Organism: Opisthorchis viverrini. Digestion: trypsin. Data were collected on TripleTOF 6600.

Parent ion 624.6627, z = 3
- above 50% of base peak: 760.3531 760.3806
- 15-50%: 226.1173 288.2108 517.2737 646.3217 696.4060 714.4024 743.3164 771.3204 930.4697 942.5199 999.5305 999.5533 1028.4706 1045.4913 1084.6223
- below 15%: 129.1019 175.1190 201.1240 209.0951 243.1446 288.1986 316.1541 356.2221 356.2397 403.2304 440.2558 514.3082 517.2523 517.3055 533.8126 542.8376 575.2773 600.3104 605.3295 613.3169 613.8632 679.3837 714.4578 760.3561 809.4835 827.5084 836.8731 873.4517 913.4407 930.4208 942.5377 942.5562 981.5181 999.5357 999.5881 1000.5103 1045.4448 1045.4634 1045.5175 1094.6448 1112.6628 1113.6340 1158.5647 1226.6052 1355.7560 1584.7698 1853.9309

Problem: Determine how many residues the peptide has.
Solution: Its length is 17 residues.

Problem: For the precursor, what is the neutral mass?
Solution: Evaluating 3 × (m/z − 1.00728) gives 1870.966 Da.

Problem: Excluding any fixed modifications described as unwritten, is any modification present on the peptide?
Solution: No.

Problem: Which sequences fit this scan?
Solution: NKIGTLSLDGLNENDLR (confident)

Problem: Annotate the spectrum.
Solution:
* 175.12 = y1
* 288.20 = y2
* 403.23 = y3
* 517.27 = y4
* 646.32 = y5
* 760.36 = y6
* 873.45 = y7
* 930.47 = y8
* 1045.49 = y9
* 1158.56 = y10
* 243.14 = b2
* 356.22 = b3
* 514.31 = b5
* 714.40 = b7
* 827.51 = b8
* 942.52 = b9
* 999.55 = b10
* 1584.77 = b15
* 913.44 = y8-NH3
* 1028.47 = y9-NH3
* 226.12 = b2-NH3
* 696.41 = b7-H2O
* 809.48 = b8-H2O
* 981.52 = b10-H2O
* 605.33 = b12-NH3^2
* 201.12 = LS internal

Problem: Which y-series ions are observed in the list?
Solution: y1, y2, y3, y4, y5, y6, y7, y8, y9 and y10.

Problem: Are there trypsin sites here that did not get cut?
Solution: 1 missed, following K2.